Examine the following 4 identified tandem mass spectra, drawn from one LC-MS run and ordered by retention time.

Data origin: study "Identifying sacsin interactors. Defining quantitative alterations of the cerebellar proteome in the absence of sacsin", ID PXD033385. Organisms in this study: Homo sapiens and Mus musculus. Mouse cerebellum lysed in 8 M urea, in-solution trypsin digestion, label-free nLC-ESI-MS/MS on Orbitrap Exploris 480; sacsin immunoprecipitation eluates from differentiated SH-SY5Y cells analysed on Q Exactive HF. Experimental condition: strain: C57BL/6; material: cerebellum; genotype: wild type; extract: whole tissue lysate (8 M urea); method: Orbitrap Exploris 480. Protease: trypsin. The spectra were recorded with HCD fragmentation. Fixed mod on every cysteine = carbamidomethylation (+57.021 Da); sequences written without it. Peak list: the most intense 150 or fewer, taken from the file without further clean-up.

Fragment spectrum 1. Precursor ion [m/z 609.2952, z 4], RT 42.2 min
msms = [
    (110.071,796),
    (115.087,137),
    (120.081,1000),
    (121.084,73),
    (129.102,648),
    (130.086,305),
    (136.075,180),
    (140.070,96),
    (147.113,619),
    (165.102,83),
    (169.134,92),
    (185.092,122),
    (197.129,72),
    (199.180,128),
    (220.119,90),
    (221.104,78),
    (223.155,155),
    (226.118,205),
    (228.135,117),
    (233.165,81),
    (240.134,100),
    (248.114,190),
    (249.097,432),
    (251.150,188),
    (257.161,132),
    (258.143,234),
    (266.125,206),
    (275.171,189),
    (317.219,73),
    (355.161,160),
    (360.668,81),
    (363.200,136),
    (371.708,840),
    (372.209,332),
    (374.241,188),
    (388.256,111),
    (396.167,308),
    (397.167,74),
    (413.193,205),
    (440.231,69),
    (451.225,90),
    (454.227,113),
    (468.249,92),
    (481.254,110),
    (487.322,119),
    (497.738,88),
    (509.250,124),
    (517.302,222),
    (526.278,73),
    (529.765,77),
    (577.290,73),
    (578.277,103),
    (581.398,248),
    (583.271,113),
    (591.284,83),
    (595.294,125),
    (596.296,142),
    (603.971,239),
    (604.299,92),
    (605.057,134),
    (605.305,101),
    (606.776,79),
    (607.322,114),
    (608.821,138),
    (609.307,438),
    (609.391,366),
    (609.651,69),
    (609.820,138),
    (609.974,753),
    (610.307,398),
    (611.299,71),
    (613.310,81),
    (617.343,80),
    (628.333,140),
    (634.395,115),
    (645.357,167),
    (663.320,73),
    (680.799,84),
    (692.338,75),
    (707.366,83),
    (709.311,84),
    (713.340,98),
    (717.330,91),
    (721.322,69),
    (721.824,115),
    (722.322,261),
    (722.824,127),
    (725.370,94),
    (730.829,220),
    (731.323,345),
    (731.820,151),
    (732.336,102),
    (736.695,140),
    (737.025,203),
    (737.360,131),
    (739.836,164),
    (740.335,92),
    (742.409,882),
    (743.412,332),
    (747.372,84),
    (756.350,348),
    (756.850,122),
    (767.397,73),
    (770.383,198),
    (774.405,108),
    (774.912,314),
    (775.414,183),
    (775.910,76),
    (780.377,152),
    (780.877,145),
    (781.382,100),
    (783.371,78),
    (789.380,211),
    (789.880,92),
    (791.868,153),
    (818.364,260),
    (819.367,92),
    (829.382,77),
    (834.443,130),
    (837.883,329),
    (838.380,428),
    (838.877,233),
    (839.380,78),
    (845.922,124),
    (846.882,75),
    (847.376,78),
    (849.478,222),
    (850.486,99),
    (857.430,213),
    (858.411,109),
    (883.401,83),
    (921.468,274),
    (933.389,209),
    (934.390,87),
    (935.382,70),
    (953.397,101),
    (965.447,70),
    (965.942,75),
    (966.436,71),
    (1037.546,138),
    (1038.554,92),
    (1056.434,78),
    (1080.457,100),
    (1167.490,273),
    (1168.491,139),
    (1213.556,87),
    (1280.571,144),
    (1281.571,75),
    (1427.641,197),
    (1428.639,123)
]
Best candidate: QHFISFDSDRSGTVDPQELQK (almost certain, 99%)
Bonds covered: 12 of 20
Species: Mus musculus
Precursor neutral mass: 2433.152 Da
Matched peaks: 110.071 -> imm H, 120.081 -> imm F, 121.084 -> imm F 13C, 129.102 -> y1-18, 130.086 -> y1-17, 147.113 -> y1, 226.118 -> internal-PQ, 248.114 -> b2-18, 249.097 -> b2-17, 257.161 -> y2-18, 258.143 -> y2-17, 266.125 -> b2, 275.171 -> y2, 355.161 -> internal-PQE, 371.708 -> y6^2+, 372.209 -> y6^2+ 13C, 388.256 -> y3, 396.167 -> b3-17, 397.167 -> b3-17 13C, 413.193 -> b3, 509.250 -> b4-17, 517.302 -> y4, 526.278 -> b4, 595.294 -> b5-18, 613.310 -> b5, 628.333 -> y5-17, 645.357 -> y5, 680.799 -> b12-17^2+, 730.829 -> b13-18^2+, 731.323 -> b13-17^2+, 731.820 -> b13-17^2+ 13C, 739.836 -> b13^2+, 740.335 -> b13^2+ 13C, 742.409 -> y6, 743.412 -> y6 13C, 829.382 -> y15-17^2+, 837.883 -> b15-18^2+, 838.380 -> b15-18^2+ 13C, 838.877 -> b15-18^2+ 13C2, 839.380 -> b15-18^2+ 13C3, 846.882 -> b15^2+, 857.430 -> y7
Likely interfering peptide: HLNLEYHSSMIADAVK (3+, m/z 609.97): 251.150 -> b2, 317.219 -> y3, 607.322 -> b5, 770.383 -> b6, 834.443 -> y8, 921.468 -> y9

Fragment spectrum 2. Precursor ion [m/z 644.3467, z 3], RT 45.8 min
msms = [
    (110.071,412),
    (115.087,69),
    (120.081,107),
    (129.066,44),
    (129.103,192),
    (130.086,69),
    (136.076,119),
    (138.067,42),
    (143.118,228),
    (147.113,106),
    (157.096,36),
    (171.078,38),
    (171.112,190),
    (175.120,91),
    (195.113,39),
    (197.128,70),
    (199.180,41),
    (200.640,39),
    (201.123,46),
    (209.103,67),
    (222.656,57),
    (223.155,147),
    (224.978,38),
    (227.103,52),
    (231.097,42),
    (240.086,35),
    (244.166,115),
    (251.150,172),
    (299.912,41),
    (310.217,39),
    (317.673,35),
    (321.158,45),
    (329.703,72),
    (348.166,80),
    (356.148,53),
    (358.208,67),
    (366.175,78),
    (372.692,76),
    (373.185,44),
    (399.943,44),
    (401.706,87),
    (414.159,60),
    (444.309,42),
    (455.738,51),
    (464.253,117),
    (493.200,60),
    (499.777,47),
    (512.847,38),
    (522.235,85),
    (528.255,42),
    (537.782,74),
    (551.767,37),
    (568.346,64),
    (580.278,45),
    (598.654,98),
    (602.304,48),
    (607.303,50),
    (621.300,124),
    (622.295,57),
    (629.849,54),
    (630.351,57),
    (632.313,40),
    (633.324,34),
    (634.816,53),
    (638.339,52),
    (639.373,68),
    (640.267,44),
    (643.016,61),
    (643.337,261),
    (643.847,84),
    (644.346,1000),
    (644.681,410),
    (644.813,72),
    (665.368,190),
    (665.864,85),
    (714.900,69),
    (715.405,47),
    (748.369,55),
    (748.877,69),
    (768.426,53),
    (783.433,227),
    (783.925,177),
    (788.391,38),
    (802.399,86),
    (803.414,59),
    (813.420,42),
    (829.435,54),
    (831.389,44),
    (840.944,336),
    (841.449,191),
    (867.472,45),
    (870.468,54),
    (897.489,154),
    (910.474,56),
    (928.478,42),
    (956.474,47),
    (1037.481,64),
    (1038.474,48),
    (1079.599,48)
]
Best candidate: HLDHVAALFPGDVDRLR (almost certain, 99%)
Bonds covered: 12 of 16
Precursor neutral mass: 1930.018 Da
Matched peaks: 110.071 -> imm H, 120.081 -> imm F, 175.120 -> y1, 222.656 -> y3^2+, 223.155 -> a2, 251.150 -> b2, 329.703 -> y5^2+, 348.166 -> b3-18, 366.175 -> b3, 372.692 -> b7^2+, 455.738 -> y8-17^2+, 464.253 -> y8^2+, 537.782 -> y9^2+, 602.304 -> b5, 629.849 -> y11^2+, 630.351 -> y11^2+ 13C, 638.339 -> precursor-18^3+, 644.346 -> precursor^3+, 644.681 -> precursor^3+ 13C, 665.368 -> y12^2+, 665.864 -> y12^2+ 13C, 714.900 -> y13^2+, 715.405 -> y13^2+ 13C, 783.433 -> y14^2+, 813.420 -> y7-17, 840.944 -> y15^2+, 841.449 -> y15^2+ 13C, 897.489 -> y16^2+, 910.474 -> y8-17

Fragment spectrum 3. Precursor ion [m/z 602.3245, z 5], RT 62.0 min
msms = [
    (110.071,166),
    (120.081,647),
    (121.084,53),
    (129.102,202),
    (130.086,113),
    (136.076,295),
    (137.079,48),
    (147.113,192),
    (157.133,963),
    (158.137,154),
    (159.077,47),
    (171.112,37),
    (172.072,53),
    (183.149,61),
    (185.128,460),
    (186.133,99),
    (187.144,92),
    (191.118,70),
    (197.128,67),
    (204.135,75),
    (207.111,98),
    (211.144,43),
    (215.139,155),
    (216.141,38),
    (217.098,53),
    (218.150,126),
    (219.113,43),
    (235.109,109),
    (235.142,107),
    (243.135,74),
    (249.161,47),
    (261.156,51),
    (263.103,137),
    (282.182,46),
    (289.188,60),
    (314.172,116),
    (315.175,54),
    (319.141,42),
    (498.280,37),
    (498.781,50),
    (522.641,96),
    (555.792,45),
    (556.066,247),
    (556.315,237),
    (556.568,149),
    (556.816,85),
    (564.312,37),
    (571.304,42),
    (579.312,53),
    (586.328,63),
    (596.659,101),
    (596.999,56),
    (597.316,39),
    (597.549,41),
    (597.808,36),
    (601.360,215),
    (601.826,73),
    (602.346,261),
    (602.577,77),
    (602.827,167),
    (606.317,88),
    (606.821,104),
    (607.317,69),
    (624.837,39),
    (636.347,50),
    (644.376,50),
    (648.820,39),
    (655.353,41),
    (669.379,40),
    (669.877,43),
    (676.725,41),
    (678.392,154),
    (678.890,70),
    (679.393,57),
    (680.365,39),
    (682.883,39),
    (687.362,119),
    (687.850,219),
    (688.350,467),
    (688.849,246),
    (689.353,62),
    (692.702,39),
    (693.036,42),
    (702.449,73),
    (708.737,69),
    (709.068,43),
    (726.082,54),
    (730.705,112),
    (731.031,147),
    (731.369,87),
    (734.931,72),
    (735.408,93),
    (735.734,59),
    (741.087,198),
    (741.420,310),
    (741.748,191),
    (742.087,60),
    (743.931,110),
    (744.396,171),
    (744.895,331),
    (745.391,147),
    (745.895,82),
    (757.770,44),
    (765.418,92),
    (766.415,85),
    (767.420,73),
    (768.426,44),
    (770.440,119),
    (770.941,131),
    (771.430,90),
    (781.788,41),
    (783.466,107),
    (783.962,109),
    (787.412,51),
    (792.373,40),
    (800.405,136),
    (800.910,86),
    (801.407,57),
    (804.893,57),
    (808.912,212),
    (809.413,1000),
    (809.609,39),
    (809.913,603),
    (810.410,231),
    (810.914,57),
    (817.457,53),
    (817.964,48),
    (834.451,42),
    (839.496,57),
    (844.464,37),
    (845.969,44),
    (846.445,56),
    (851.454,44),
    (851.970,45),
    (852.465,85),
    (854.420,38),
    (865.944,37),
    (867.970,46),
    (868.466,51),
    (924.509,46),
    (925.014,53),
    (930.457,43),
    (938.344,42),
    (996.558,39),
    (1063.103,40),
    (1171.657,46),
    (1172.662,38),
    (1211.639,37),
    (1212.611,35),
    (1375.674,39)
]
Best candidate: FDAGSGMATIRHPTPLALGQFHTVTLLR (highly likely, 90%)
Bonds covered: 9 of 27
Species: Mus musculus
Precursor neutral mass: 3006.586 Da
Matched peaks: 110.071 -> imm H, 120.081 -> imm F, 121.084 -> imm F 13C, 235.109 -> a2, 263.103 -> b2, 522.641 -> y14^3+, 556.315 -> y15^3+, 586.328 -> y10^2+, 669.379 -> y12-18^2+, 669.877 -> y12-17^2+, 678.392 -> y12^2+, 678.890 -> y12^2+ 13C, 679.393 -> y12^2+ 13C2, 702.449 -> y6, 734.931 -> y13^2+, 757.770 -> y20^3+, 783.466 -> y14^2+, 783.962 -> y14^2+ 13C, 839.496 -> y7, 1171.657 -> y10, 1172.662 -> y10 13C

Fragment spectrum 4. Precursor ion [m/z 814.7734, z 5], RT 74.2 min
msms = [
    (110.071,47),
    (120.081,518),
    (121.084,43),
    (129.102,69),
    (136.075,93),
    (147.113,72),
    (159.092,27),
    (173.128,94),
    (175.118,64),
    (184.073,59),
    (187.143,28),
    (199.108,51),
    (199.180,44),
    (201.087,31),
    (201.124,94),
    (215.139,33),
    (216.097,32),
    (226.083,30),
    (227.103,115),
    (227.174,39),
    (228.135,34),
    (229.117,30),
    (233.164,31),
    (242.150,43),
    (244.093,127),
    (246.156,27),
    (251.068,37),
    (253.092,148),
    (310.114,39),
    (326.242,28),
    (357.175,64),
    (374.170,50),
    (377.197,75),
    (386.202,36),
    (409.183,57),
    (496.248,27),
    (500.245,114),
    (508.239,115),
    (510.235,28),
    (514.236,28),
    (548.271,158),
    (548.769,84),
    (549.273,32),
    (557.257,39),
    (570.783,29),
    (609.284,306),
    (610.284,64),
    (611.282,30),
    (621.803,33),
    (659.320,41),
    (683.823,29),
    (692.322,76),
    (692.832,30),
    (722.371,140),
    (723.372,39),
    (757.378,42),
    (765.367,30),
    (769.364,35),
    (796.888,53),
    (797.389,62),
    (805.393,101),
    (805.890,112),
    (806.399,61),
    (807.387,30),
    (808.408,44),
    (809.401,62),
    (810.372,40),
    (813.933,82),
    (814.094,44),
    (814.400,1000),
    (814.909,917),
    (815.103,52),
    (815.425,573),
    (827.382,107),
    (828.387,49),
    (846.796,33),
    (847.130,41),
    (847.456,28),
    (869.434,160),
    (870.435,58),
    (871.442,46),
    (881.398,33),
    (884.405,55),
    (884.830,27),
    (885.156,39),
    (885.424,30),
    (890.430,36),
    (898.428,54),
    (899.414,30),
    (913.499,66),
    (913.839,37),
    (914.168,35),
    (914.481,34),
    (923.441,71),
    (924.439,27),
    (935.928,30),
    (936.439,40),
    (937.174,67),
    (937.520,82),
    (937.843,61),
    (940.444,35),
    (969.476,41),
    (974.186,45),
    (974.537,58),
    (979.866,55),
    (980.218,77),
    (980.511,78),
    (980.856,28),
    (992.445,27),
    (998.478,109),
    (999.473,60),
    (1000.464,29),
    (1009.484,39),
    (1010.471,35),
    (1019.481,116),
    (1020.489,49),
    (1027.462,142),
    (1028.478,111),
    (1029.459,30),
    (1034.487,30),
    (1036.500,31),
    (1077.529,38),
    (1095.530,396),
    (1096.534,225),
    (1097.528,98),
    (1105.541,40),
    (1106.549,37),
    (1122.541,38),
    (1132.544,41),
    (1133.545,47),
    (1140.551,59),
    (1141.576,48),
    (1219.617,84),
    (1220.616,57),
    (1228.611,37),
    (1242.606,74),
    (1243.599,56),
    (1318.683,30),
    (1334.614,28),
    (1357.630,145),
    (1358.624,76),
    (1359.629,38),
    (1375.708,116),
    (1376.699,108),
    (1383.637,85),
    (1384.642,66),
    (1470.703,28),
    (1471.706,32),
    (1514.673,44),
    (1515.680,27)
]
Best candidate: SLGQNPTEAELQDMINEVDADGNGTIDFPEFLTMMAR (almost certain, 99%)
Bonds covered: 21 of 36
Precursor neutral mass: 4068.831 Da
Matched peaks: 120.081 -> imm F, 121.084 -> imm F 13C, 173.128 -> a2, 175.118 -> y1, 187.143 -> internal-TI-28, 199.108 -> internal-PT, 201.087 -> internal-EA, 201.124 -> b2, 215.139 -> internal-TI, 216.097 -> internal-QD-28, 227.103 -> internal-PE, 228.135 -> internal-IN, 229.117 -> internal-EV, 242.150 -> internal-LQ, 244.093 -> internal-QD, 246.156 -> y2, 357.175 -> internal-LQD, 374.170 -> internal-FPE, 377.197 -> y3, 386.202 -> b4, 500.245 -> b5, 508.239 -> y4, 548.271 -> y9^2+, 548.769 -> y9^2+ 13C, 549.273 -> y9^2+ 13C2, 609.284 -> y5, 610.284 -> y5 13C, 611.282 -> y5 13C2, 621.803 -> y10^2+, 722.371 -> y6, 723.372 -> y6 13C, 805.890 -> y14-18^2+, 806.399 -> y14-18^2+ 13C, 810.372 -> b8-17, 827.382 -> b8, 828.387 -> b8 13C, 869.434 -> y7, 870.435 -> a9, 871.442 -> a9 13C, 881.398 -> b9-17, 898.428 -> b9, 998.478 -> y8, 999.473 -> a10, 1027.462 -> b10, 1077.529 -> y9-18, 1095.530 -> y9, 1096.534 -> y9 13C, 1097.528 -> y9 13C2, 1122.541 -> b11-18, 1140.551 -> b11, 1242.606 -> y10, 1243.599 -> y10 13C, 1357.630 -> y11, 1358.624 -> y11 13C, 1359.629 -> y11 13C2, 1383.637 -> b13, 1384.642 -> b13 13C, 1470.703 -> y12, 1471.706 -> y12 13C, 1514.673 -> b14, 1515.680 -> b14 13C